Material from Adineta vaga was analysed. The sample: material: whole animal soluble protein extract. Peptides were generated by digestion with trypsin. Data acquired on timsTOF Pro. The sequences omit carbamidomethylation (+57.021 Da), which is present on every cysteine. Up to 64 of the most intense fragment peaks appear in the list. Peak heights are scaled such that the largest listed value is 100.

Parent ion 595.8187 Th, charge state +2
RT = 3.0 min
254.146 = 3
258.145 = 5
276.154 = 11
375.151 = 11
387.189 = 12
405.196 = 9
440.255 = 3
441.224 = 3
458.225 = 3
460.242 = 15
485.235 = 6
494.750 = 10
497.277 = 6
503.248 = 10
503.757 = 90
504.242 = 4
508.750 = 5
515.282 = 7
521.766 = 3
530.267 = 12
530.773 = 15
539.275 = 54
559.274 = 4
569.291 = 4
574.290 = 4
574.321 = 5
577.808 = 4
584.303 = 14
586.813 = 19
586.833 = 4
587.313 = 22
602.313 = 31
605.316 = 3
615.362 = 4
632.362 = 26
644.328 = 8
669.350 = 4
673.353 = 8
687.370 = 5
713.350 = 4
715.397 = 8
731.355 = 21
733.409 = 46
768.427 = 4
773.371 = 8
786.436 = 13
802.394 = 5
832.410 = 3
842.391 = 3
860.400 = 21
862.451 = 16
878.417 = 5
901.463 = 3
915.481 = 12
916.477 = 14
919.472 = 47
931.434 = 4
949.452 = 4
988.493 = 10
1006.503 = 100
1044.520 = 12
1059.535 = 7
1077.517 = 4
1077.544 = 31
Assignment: LASGETKVEEK, secure
Modifications: none
Calculated monoisotopic mass: 1189.6190 Da
Precursor error: +3.2 ppm
Backbone bonds with an ion: 10 of 10
Peaks accounted for: b3-H2O (254.146); y2-H2O (258.145); y2 (276.154); SGET internal (375.151); y3-H2O (387.189); y3 (405.196); b5 (458.225); y8++ (460.242); y9-H2O++ (494.750); y9++ (503.757); y10-H2O++ (530.267); y10-H2O++ isotope (530.773); y10++ (539.275); b6 (559.274); p-H2O++ (586.813); p-H2O++ isotope (587.313); y5 (632.362); b7-H2O (669.350); b7 (687.370); y6-H2O (715.397); y6 (733.409); b8-H2O (768.427); b8 (786.436); y7 (862.451); y8-H2O (901.463); b9 (915.481); b9 isotope (916.477); y8 (919.472); y9-H2O (988.493); y9 (1006.503); b10 (1044.520); y10-H2O (1059.535); y10 (1077.544)